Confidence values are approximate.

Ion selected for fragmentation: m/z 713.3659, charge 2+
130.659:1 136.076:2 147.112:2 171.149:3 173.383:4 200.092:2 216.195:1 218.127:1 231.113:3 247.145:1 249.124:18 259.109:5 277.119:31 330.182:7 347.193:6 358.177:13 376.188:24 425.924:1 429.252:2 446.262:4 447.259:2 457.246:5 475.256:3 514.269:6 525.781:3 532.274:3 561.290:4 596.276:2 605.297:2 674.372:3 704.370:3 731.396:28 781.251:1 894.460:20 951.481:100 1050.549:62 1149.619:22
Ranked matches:
1) EFVVGYGLDVAEK, confident, 99%
Mods: none
Chemical formula: C66H100N14O21
Calculated monoisotopic mass: 1424.7187 Da
Measured neutral mass: 1424.717 Da
Marked peaks: 136.076 -> imm. Y | 147.112 -> y1+ | 247.145 -> internal FV | 249.124 -> a2+ | 259.109 -> b2-H2O+ | 277.119 -> b2+ | 347.193 -> y3+ | 358.177 -> b3-H2O+ | 376.188 -> b3+ | 446.262 -> y4+ | 447.259 -> a4+ | 457.246 -> b4-H2O+ | 475.256 -> b4+ | 514.269 -> b5-H2O+ | 525.781 -> y10++ | 532.274 -> b5+ | 561.290 -> y5+ | 674.372 -> y6+ | 704.370 -> precursor-H2O++ | 731.396 -> y7+ | 894.460 -> y8+ | 951.481 -> y9+ | 1050.549 -> y10+ | 1149.619 -> y11+

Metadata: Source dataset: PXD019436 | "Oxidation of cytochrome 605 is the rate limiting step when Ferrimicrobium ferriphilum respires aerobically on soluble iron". Species of origin: Ferrimicrobium acidiphilum DSM 19497. Experimental condition: strain: DSM 19497; material: cells. The protease used was trypsin. Acquired on Orbitrap Fusion with HCD.